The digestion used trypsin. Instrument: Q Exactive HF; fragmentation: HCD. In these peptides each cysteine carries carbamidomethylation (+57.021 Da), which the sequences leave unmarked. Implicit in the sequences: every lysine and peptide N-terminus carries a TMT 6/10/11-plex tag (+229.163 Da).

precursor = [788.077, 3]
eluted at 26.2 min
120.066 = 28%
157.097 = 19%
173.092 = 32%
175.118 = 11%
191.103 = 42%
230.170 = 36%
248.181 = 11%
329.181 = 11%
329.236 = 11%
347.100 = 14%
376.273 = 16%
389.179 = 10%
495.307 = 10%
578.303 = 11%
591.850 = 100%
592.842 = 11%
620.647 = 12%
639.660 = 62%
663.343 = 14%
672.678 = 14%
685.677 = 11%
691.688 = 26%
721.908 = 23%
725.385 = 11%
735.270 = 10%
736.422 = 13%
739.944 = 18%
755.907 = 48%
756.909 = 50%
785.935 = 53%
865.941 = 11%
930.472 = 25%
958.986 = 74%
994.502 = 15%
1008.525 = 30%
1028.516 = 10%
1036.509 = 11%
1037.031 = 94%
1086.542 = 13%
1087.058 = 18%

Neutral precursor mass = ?
The expression (m/z − 1.00728) × 3 evaluates to 2361.209 Da.

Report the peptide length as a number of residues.
Residues: 17.

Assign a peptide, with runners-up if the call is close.
* VHTEEKPYQCEGVGVAT: 99%

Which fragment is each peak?
b6++	591.85
b14++	1037.03
b12++	958.99
b9++	785.94
y2	191.10
intact tag	230.17
y2-H2O	173.09
b13++	1008.53
y1	120.07
b11++	930.47
b8++	721.91
internal GV	157.10
internal CEG	347.10
y4-H2O	329.18
b1	329.24
b14-NH3++	1028.52

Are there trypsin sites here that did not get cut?
Count: 0.

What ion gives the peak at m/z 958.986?
For m/z 958.986, the assignment is b12++: the first 12 residues (VHTEEKPYQCEG), charge 2+.

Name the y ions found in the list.
y1 and y2.